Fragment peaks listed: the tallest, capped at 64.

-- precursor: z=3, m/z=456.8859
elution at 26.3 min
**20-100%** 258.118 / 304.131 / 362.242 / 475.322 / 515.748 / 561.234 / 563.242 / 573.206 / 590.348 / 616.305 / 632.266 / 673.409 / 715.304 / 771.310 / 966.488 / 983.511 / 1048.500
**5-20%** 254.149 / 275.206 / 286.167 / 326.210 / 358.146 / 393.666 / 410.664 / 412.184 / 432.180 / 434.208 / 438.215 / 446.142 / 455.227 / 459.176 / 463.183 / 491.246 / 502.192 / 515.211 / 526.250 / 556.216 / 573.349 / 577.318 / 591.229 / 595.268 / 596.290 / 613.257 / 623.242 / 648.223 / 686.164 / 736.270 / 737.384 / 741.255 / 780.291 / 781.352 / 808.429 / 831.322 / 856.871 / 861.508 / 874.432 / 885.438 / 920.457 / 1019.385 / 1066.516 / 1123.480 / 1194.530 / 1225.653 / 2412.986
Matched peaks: 275.206: y(2), 362.242: y(3), 475.322: y(4), 590.348: y(5), 737.384: y(6), 808.429: y(7), 304.131: b(3), 432.180: b(4), 561.234: b(5), 632.266: b(6), 920.457: y(8)-NH3, 1048.500: y(9)-NH3, 715.304: b(7)-CH4SO, 463.183: internal M(+15.99)DIS
Call: S(-18.01)AYQEAM(+15.99)DISKK
Probability: 0.85
Modifications: dehydration on S1 and oxidation on M7
Elemental formula: C58H93N15O21S
Monoisotopic mass: 1367.6391 Da
Precursor mass error: -2.4 ppm
Share of listed intensity explained: 38%
Bonds covered: 8 of 11
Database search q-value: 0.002
Protein match: 14-3-3 protein sigma (SFN, P31947)
Taxon: Homo sapiens
Measured neutral mass: 1367.636 Da
Order not shown by the fragments: S1-Y3

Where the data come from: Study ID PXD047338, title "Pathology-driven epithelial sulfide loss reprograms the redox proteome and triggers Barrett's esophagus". The sample comes from Homo sapiens. Protease for the digest: trypsin. The spectra were recorded on timsTOF Pro 2.